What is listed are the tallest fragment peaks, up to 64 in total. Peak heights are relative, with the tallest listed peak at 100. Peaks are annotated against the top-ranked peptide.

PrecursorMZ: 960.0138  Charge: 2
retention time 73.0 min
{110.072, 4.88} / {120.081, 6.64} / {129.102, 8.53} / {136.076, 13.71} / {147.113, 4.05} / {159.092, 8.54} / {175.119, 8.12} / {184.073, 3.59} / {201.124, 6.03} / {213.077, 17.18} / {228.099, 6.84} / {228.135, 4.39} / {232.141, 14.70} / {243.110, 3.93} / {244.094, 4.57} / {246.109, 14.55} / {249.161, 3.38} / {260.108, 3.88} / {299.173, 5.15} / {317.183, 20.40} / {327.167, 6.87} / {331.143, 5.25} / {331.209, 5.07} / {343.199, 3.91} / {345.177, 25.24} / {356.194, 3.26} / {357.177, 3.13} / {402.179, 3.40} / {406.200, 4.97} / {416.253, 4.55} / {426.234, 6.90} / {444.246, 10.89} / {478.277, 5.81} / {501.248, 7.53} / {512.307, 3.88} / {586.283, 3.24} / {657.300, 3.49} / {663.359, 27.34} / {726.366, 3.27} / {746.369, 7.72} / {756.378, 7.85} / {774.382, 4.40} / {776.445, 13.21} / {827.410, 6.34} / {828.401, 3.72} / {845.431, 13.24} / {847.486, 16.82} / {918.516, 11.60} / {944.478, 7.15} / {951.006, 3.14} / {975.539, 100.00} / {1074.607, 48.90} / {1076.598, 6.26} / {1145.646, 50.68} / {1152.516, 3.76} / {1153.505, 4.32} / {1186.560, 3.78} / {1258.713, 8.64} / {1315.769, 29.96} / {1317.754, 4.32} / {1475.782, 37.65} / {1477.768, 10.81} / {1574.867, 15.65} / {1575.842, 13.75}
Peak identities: 175.119 y1 +R | 232.141 y2 +G | 331.209 y3 +V | 478.277 y4 +F | 663.359 y6 +GQ | 776.445 y7 +I | 847.486 y8 +A | 918.516 y9 +A | 975.539 y10 +G | 1074.607 y11 +V | 1145.646 y12 +A | 1475.782 y15 +C[Carbamidomethyl]GL | 246.109 b3 +TSG | 345.177 b4 +V | 444.246 b5 +V | 774.382 b8 +C[Carbamidomethyl]GL | 228.099 b3-H2O | 327.167 b4-H2O | 426.234 b5-H2O | 756.378 b8-H2O | 827.410 b9-H2O | 317.183 a4 | 416.253 a5 | 951.006 parent-H2O++ | 228.135 AVG internal | 260.108 VC[Carbamidomethyl] internal | 299.173 IGQ internal | 331.143 C[Carbamidomethyl]GL internal | 343.199 SGVV internal | 402.179 C[Carbamidomethyl]GLA internal | 120.081 imm F
What it could be:
1) TSGVVC[Carbamidomethyl]GLAVGAAIGQFVGR, confident
PTMs: carbamidomethylation on C6
Molecular formula: C83H139N25O25S
Mass error: +1.9 ppm
Explained intensity: 67%
Bonds covered: 14 of 19
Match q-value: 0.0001
Organism: Danio rerio
Observed mass: 1918.013 Da

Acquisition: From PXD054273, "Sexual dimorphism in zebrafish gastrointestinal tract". The specimen is from Danio rerio. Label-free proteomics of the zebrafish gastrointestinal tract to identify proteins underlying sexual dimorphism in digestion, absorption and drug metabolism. Conditions of this sample: material: gastrointestinal tract. The sample was digested using trypsin. Precursors were fragmented using HCD; instrument: Q Exactive HF.